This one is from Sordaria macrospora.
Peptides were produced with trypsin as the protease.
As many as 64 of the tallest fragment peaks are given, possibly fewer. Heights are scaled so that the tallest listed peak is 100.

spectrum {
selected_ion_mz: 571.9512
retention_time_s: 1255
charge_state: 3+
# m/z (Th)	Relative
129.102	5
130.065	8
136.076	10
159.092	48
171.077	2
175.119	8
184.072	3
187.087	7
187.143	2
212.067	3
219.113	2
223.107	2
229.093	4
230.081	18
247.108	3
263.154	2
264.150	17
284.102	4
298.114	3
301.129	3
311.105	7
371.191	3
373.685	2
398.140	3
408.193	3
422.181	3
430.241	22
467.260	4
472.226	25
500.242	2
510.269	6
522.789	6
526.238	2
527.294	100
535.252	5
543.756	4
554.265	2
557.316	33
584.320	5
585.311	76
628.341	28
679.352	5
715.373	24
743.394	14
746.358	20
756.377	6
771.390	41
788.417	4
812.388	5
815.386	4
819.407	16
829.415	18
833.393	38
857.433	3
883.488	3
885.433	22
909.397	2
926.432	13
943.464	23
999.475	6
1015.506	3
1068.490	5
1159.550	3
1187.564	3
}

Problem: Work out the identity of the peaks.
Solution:
159.092 → immonium W
175.119 → y1
229.093 → int(NN)
264.150 → y5 2+
301.129 → int(WN)
430.241 → y4
472.226 → b5
500.242 → b9 2+
510.269 → y5-NH3
527.294 → y5
543.756 → b10 2+
557.316 → a6
585.311 → b6
628.341 → y6
715.373 → y7
743.394 → a7
771.390 → b7
812.388 → y8-NH3
829.415 → y8
857.433 → a8
885.433 → b8
926.432 → y9-NH3
943.464 → y9
999.475 → b9
1068.490 → b10-H2O
1187.564 → b11

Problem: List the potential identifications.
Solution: RSGGNLWNNSTPPSAR
Certainty: 99%
Probably co-isolated: YM(+15.99)SPNLC(+57.02)SR [z=2] - b2 311.105, b3 398.140, y3 422.181, y6 746.358, y7 833.393